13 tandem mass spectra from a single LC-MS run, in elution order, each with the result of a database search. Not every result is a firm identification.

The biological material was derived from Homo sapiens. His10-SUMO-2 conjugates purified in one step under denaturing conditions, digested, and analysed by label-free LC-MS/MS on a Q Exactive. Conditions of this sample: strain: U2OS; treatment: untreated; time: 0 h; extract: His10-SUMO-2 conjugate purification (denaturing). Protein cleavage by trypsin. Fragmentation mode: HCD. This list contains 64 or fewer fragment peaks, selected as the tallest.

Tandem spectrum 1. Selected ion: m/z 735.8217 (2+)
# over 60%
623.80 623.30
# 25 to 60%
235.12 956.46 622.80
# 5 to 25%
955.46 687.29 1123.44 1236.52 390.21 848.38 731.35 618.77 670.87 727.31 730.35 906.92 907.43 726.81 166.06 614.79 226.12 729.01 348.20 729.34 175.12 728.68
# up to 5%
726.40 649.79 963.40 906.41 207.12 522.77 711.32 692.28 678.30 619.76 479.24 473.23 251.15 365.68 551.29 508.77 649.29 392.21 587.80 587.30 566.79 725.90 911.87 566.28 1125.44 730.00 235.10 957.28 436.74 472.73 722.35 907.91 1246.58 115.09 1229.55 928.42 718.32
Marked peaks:
- 175.12: y1 +R
- 551.29: y5
- 711.32: y6 +C[+57.0215]
- 848.38: y7 +H
- 963.40: y8 +D
- 1123.44: y9 +C[+57.0215]
- 1236.52: y10 +I
- 618.77: y10++
- 687.29: y11++ +H
- 235.12: b2 +PH
- 348.20: b3 +I
- 207.12: a2
- 726.81: p-H2O++
- 727.31: p-NH3++
Match: PHIC[+57.0215]DHC[+57.0215]SAAFR (99%)
Mods: carbamidomethylation on C4 and carbamidomethylation on C7
Molecular formula: C61H91N21O18S2
Precursor mass error: -0.3 ppm
Explained intensity: 27%
Bond coverage: 8 of 11

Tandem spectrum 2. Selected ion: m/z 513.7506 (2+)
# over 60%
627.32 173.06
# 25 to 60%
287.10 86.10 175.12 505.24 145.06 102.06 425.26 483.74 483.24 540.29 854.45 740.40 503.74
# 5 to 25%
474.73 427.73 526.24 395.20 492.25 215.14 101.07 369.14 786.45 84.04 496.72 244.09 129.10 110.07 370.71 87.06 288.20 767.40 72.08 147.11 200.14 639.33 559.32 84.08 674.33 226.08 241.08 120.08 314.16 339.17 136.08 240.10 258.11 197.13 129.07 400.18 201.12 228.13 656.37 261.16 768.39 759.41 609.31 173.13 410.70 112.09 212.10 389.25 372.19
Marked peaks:
- 175.12: y1 +R
- 288.20: y2 +L
- 425.26: y3 +H
- 540.29: y4 +D
- 627.32: y5 +S
- 314.16: y5++
- 740.40: y6 +L
- 370.71: y6++
- 854.45: y7 +N
- 427.73: y7++
- 173.06: b1 +[+43.0058]-E
- 287.10: b2 +N
- 400.18: b3 +L
- 609.31: y5-H2O
- 145.06: a1
- 372.19: a3
- 505.24: p-NH3++
- 173.13: int(LS-CO)
- 200.14: int(NL-CO)
- 201.12: int(LS)
- 228.13: int(NL)
- 84.04: E-H2O immonium
- 86.10: L/I immonium
- 87.06: N immonium
- 102.06: E immonium
- 110.07: H immonium
- 112.09: R-NH3 immonium
Match: [+43.0058]-ENLSDHLR (99%)
Mods: carbamylation on the N-terminus
Molecular formula: C41H67N15O16
Precursor mass error: -2.3 ppm
Explained intensity: 60%
Bond coverage: 7 of 7

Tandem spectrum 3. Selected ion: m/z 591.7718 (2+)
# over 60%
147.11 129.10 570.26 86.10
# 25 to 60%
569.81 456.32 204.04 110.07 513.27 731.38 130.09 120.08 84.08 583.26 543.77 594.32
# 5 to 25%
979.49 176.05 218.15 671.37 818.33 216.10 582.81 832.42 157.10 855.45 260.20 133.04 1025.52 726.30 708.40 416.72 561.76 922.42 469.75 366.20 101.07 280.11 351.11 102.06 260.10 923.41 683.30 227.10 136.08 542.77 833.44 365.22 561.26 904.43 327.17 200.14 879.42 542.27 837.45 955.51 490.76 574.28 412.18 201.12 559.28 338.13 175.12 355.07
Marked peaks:
- 147.11: y1 +K
- 218.15: y2 +A
- 365.22: y3 +F
- 594.32: y6 +SAA
- 731.38: y7 +H
- 366.20: y7++
- 832.42: y8 +T
- 416.72: y8++
- 979.49: y9 +F
- 204.04: b1 +[+43.0058]-C[+57.0215]
- 351.11: b2 +F
- 818.33: b7
- 129.10: y1-H2O
- 130.09: y1-NH3
- 200.14: y2-H2O
- 201.12: y2-NH3
- 176.05: a1
- 583.26: p-NH3++
- 84.08: K-NH3 immonium
- 110.07: H immonium
- 120.08: F immonium
- 133.04: C(cam) immonium
Match: [+43.0058]-C[+57.0215]FTHSAAFAK (99%)
Mods: carbamylation on the N-terminus and carbamidomethylation on C1
Molecular formula: C52H75N15O15S
Precursor mass error: +0.2 ppm
Explained intensity: 48%
Bond coverage: 7 of 9

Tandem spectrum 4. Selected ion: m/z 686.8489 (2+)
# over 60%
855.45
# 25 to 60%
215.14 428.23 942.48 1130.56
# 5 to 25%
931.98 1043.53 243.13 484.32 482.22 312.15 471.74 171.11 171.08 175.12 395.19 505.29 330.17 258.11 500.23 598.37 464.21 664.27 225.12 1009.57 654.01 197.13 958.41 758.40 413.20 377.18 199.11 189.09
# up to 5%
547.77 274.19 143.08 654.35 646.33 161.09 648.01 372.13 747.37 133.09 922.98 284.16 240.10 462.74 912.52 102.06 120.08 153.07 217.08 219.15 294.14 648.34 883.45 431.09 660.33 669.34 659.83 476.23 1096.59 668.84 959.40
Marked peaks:
- 175.12: y1 +R
- 274.19: y2 +V
- 484.32: y4 +PI
- 598.37: y5 +N
- 758.40: y6 +C[+57.0215]
- 855.45: y7 +P
- 428.23: y7++
- 942.48: y8 +S
- 471.74: y8++
- 1043.53: y9 +T
- 1130.56: y10 +S
- 243.13: b2 +EL
- 330.17: b3 +S
- 462.74: y8-H2O++
- 225.12: b2-H2O
- 312.15: b3-H2O
- 413.20: b4-H2O
- 500.23: b5-H2O
- 102.06: a1
- 215.14: a2
- 161.09: int(ST-CO)
- 171.08: int(ST-H2O)
- 189.09: int(ST)
- 372.13: int(PC[+57.0215]N)
Match: ELSTSPC[+57.0215]NPIVR (99%)
Mods: carbamidomethylation on C7
Molecular formula: C57H97N17O20S
Precursor mass error: +1.2 ppm
Explained intensity: 66%
Bond coverage: 9 of 11

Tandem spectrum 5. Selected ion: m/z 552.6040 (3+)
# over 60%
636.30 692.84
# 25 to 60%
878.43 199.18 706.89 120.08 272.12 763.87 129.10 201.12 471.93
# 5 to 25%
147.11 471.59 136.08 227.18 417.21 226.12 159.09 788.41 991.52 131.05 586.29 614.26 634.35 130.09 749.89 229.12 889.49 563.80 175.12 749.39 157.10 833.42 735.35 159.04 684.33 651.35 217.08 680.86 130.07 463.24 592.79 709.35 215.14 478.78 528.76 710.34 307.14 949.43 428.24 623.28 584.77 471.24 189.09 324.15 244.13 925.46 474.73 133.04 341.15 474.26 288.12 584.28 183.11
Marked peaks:
- 147.11: y1 +K
- 651.35: y6
- 788.41: y7 +H
- 925.46: y8 +H
- 463.24: y8++
- 528.76: y9++ +M
- 592.79: y10++ +Q
- 636.30: y11++ +S
- 692.84: y12++ +L
- 749.39: y13++ +L
- 159.04: b1 +[+43.0058]-D
- 272.12: b2 +L
- 129.10: y1-H2O
- 130.09: y1-NH3
- 584.28: y10-NH3++
- 684.33: y12-NH3++
- 131.05: a1
- 244.13: a2
- 136.08: Y immonium
- 584.77: y10-NH3++ iso1
- 749.89: y13++ iso1
Match: [+43.0058]-DLLSQMHHYNAGVK (99%)
Mods: carbamylation on the N-terminus
Molecular formula: C71H110N22O22S
Precursor mass error: +1.0 ppm
Explained intensity: 39%
Bond coverage: 9 of 13

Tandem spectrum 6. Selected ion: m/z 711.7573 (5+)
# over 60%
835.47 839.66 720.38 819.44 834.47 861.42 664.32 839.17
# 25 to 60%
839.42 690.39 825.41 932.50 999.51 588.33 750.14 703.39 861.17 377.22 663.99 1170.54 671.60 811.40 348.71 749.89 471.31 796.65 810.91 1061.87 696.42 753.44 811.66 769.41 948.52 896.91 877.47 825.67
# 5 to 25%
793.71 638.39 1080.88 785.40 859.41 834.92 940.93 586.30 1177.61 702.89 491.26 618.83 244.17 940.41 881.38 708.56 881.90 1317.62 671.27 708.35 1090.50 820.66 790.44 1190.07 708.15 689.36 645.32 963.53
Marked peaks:
- 471.31: y4
- 696.42: y6 +PQ
- 348.71: y6++
- 753.44: y7 +G
- 377.22: y7++
- 588.33: y11++
- 835.47: y15++
- 769.41: y21+++
- 999.51: y27+++
- 1190.07: b23++
- 793.71: b23+++
- 963.53: y9-H2O
- 708.15: p-NH3^5
- 708.35: p-NH3^5 iso1
- 708.56: p-NH3^5 iso2
Match: LSGGGGESDGFFHPEGQPQRLPQPPEVGPQPARK picked at isotope +1 (55%)

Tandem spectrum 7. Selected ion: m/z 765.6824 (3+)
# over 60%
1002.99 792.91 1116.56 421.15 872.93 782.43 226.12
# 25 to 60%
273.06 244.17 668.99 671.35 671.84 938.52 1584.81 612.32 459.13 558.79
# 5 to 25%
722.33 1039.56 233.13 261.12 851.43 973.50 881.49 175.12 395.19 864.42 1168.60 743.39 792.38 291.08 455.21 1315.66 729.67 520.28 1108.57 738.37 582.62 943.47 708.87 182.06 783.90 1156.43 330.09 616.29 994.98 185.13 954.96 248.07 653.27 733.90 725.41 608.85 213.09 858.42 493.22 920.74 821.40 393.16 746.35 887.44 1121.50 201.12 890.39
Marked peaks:
- 175.12: y1 +R
- 612.32: y5
- 725.41: y6 +L
- 782.43: y7 +G
- 881.49: y8 +V
- 938.52: y9 +G
- 1039.56: y10 +T
- 520.28: y10++
- 1168.60: y11 +E
- 1315.66: y12 +F
- 708.87: y13++ +T
- 1584.81: y15 +PA
- 792.91: y15++
- 872.93: y16++ +C[+57.0215]
- 1002.99: y18++ +PY
- 668.99: y18+++
- 722.33: y19+++ +C[+57.0215]
- 291.08: b2 +[+43.0058]-SC[+57.0215]
- 783.90: y15-H2O++
- 864.42: y16-NH3++
- 273.06: b2-H2O
- 201.12: int(LS)
- 233.13: int(PY-CO)
- 261.12: int(PY)
- 421.15: int(C[+57.0215]PY)
Match: [+43.0058]-SC[+57.0215]PYC[+57.0215]PATFETGVGLSNHVR (99%)
Mods: carbamylation on the N-terminus, carbamidomethylation on C2 and carbamidomethylation on C5
Molecular formula: C97H147N29O32S2
Precursor mass error: +2.0 ppm
Explained intensity: 57%
Bond coverage: 14 of 19

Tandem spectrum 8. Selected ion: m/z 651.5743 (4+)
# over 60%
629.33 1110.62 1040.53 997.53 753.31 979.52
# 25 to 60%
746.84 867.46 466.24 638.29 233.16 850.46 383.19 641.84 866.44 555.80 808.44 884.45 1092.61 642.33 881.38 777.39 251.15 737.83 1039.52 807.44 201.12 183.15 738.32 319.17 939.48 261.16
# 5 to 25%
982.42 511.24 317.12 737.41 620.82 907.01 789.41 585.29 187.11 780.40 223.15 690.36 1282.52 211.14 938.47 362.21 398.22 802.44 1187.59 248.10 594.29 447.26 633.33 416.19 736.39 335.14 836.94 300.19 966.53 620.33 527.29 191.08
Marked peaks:
- 319.17: y3 +GSR
- 466.24: y4 +F
- 638.29: y6 +GD
- 753.31: y7 +D
- 881.38: y8 +Q
- 982.42: y9 +T
- 1282.52: y12 +GDQ
- 746.84: y14++ +PL
- 1187.59: y22++
- 884.45: b8
- 997.53: b9 +L
- 1110.62: b10 +L
- 737.83: y14-H2O++
- 738.32: y14-NH3++
- 866.44: b8-H2O
- 979.52: b9-H2O
- 1092.61: b10-H2O
- 201.12: a2
- 300.19: a3
- 183.15: int(LP-CO)
- 211.14: int(LP)
- 383.19: int(PLGD)
Match: EVVVRADDLLPLGDQTQDGDFGSR picked at isotope +1 (90%)
Mods: none
Molecular formula: C110H176N32O41
Explained intensity: 45%
Bond coverage: 11 of 23

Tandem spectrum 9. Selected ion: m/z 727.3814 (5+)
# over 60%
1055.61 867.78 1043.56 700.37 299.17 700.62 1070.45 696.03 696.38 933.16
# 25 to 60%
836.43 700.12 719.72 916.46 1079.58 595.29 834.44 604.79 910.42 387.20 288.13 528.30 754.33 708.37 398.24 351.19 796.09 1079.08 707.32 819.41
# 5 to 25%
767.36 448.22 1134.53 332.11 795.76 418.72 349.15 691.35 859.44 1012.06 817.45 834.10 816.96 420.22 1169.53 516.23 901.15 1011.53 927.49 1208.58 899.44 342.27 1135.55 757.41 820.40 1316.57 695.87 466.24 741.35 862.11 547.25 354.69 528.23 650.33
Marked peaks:
- 1043.56: y18++
- 1079.08: y19++ +A
- 719.72: y19+++
- 757.41: y20+++ +I
- 795.76: y21+++ +D
- 834.10: y22+++ +D
- 867.78: y23+++ +T
- 933.16: y25+++ +PV
- 349.15: b3 +YAN
- 448.22: b4 +V
- 595.29: b5 +F
- 708.37: b6 +L
- 836.43: b7 +Q
- 691.35: b6-NH3
- 819.41: b7-NH3
- 916.46: b8-NH3
- 420.22: a4
- 332.11: int(TDD)
- 834.44: y22+++ iso1
- 1079.58: y19++ iso1
Match: YANVFLQPVTDDIAPGYHSIVQRPM[+15.9949]DLSTIKK (90%)
Mods: oxidation on M25
Molecular formula: C164H258N42O49S
Precursor mass error: -0.1 ppm
Explained intensity: 36%
Bond coverage: 11 of 31

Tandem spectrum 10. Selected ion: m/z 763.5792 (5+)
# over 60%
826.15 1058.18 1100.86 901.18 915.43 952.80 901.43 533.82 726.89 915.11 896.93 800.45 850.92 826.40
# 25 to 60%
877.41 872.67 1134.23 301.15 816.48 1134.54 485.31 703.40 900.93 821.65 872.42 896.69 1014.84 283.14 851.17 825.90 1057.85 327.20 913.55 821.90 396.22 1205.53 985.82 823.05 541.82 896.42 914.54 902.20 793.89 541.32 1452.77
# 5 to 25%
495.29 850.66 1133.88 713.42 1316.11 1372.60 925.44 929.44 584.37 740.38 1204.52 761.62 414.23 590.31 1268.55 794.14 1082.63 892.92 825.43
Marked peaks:
- 590.31: y5
- 703.40: y6 +L
- 816.48: y7 +L
- 533.82: y9++ +LH
- 1452.77: y13
- 726.89: y13++
- 823.05: y22+++
- 877.41: y23+++ +Y
- 915.11: y24+++ +L
- 952.80: y25+++ +L
- 985.82: y26+++ +V
- 1014.84: y27+++ +S
- 1057.85: y28+++ +E
- 1100.86: y29+++ +E
- 1133.88: y30+++ +V
- 327.20: b3 +VIN
- 414.23: b4 +S
- 396.22: b4-H2O
- 495.29: b5-H2O
- 900.93: b16-NH3++
- 283.14: int(NSV-H2O)
- 301.15: int(NSV)
- 901.43: b16-NH3++ iso1
- 1058.18: y28+++ iso1
Match: VINSVEESVLLYC[+57.0215]HSSEGNKDPSSDLHLLLDQSK picked at isotope +1 (70%); else VINSVEESVLLYC[+57.0215]HSSEGN[+0.9840]KDPSSDLHLLLDQSK (20%)
Deamidation and a 13C precursor both add about 1 Da.

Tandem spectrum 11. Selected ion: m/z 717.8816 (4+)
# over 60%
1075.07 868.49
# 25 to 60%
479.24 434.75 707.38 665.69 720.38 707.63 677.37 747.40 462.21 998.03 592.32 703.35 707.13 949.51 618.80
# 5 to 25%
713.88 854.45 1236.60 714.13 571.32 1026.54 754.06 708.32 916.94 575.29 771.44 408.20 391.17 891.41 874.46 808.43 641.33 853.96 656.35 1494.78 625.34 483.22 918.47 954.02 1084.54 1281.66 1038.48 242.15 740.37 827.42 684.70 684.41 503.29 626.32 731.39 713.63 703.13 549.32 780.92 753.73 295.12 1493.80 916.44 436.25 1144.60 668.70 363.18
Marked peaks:
- 571.32: y5
- 684.41: y6 +L
- 771.44: y7 +S
- 868.49: y8 +P
- 434.75: y8++
- 625.34: y11++ +PFH
- 1493.80: y13 +PF
- 747.40: y13++
- 949.51: y17++
- 998.03: y18++ +P
- 665.69: y18+++
- 1026.54: y19++ +G
- 684.70: y19+++
- 1075.07: y20++ +P
- 295.12: b3 +[+43.0058]-HGG
- 408.20: b4 +L
- 479.24: b5 +A
- 592.32: b6 +L
- 720.38: b7 +Q
- 874.46: b9 +PG
- 703.35: b7-NH3
- 1084.54: b21-NH3++
- 713.63: p-NH3++++
- 242.15: int(LQ)
- 713.88: p-NH3++++ iso1
- 714.13: p-NH3++++ iso2
Match: [+43.0058]-HGGLALQPGPPGLHPFPFHPSLGPLER (99%)
Mods: carbamylation on the N-terminus
Molecular formula: C134H198N38O33
Precursor mass error: -0.4 ppm
Explained intensity: 53%
Bond coverage: 14 of 26

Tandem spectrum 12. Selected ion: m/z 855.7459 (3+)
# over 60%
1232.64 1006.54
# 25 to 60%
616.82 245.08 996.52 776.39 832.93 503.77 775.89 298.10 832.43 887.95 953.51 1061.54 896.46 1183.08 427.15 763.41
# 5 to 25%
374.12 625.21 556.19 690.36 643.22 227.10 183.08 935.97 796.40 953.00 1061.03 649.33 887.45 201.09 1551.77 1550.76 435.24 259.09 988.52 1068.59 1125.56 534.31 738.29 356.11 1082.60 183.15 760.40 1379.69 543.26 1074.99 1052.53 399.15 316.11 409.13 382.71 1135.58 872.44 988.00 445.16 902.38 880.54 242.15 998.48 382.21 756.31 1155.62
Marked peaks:
- 435.24: y3 +C[+57.0215]KK
- 534.31: y4 +V
- 649.33: y5 +D
- 796.40: y6 +F
- 1006.54: y8 +PL
- 503.77: y8++
- 1135.58: y9 +E
- 1232.64: y10 +P
- 616.82: y10++
- 1379.69: y11 +F
- 690.36: y11++
- 1550.76: y13 +GN
- 775.89: y13++
- 832.43: y14++ +L
- 896.46: y15++ +Q
- 953.00: y16++ +L
- 996.52: y17++ +S
- 1061.03: y18++ +E
- 1125.56: y19++ +E
- 1183.08: y20++ +D
- 201.09: b2 +EA
- 316.11: b3 +D
- 445.16: b4 +E
- 902.38: b8
- 988.52: y8-H2O
- 887.45: y15-H2O++
- 887.95: y15-NH3++
- 988.00: y17-NH3++
- 1052.53: y18-NH3++
- 183.08: b2-H2O
- 298.10: b3-H2O
- 427.15: b4-H2O
- 556.19: b5-H2O
- 643.22: b6-H2O
- 756.31: b7-H2O
- 227.10: int(PE)
- 242.15: int(LQ)
- 245.08: int(DE)
- 259.09: int(EE)
- 356.11: int(DEE-H2O)
- 374.12: int(DEE)
- 776.39: y13++ iso1
- 832.93: y14++ iso1
- 953.51: y16++ iso1
- 1061.54: y18++ iso1
- 1551.77: y13 iso1
Match: EADEESLQLGNFPEPLFDVC[+57.0215]KK (99%)
Mods: carbamidomethylation on C20
Molecular formula: C113H173N27O39S
Precursor mass error: +2.1 ppm
Explained intensity: 84%
Bond coverage: 16 of 21

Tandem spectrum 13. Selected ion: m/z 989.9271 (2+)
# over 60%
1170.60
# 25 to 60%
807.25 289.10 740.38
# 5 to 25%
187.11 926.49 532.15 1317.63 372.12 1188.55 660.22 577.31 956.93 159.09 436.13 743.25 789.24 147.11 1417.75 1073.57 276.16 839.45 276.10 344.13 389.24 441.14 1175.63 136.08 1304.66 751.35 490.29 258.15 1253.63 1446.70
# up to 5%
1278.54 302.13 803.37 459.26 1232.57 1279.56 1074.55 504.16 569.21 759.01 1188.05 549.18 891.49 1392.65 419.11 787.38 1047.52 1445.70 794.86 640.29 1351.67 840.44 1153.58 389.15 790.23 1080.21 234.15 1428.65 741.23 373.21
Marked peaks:
- 147.11: y1 +K
- 276.16: y2 +E
- 389.24: y3 +L
- 490.29: y4 +T
- 577.31: y5 +S
- 740.38: y6 +Y
- 839.45: y7 +V
- 926.49: y8 +S
- 1170.60: y10 +PF
- 389.15: b3 +C[+57.0215]DI
- 549.18: b4 +C[+57.0215]
- 258.15: y2-H2O
- 1153.58: y10-NH3
- 660.22: b5-H2O
- 136.08: Y immonium
Match: C[+57.0215]DIC[+57.0215]Q[+0.9840]MPFSVYSTLEK (65%); else C[+57.0215]DIC[+57.0215]QMPFSVYSTLEK picked at isotope +1 (25%)
Deamidation and a 13C precursor both add about 1 Da.